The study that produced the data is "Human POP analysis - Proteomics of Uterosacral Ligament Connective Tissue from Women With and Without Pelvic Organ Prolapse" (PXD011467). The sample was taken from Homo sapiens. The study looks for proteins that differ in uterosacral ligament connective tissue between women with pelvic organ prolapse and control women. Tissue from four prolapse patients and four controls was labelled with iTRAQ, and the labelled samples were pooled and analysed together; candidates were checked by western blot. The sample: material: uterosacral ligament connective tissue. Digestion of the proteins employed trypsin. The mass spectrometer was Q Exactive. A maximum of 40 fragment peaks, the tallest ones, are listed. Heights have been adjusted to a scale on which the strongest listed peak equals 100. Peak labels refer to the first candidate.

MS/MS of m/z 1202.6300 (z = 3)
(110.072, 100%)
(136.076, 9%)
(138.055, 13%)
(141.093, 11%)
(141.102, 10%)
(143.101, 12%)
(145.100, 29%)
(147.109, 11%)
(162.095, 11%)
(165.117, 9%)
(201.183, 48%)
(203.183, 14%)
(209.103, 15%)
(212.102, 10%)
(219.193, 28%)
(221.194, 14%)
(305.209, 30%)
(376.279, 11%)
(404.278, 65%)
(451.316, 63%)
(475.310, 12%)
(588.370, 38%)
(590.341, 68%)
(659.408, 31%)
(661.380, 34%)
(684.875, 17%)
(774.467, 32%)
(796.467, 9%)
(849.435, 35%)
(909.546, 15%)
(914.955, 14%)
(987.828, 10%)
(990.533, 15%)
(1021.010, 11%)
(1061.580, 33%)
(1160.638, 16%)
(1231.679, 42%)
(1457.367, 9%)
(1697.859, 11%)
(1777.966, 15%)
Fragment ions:
110.07 immonium H
209.10 internal AH
212.10 internal PN
305.21 tag ion
376.28 a1
404.28 b1
451.32 y1
475.31 b2
588.37 y2
590.34 b3
659.41 y3
661.38 b4
684.88 b11^2
774.47 b5
796.47 y4
849.44 b14^2
909.55 y5
914.96 b15^2
990.53 b7
1061.58 b8
1160.64 b9
1231.68 b10
1697.86 b14
1777.97 y14
Best match: [+304.2054]-VADALTN[+0.9840]AVAHVDDMPNALSALSDLHAHK[+304.2054], confident
Elemental formula: C142[13C]14H253N43[15N]2O50S
Error: -2.4 ppm
Cleavages seen: 17 of 28
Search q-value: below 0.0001
Neutral mass: 3604.868 Da
Order not shown by the fragments: T6-N7, V12-D14, P16-D24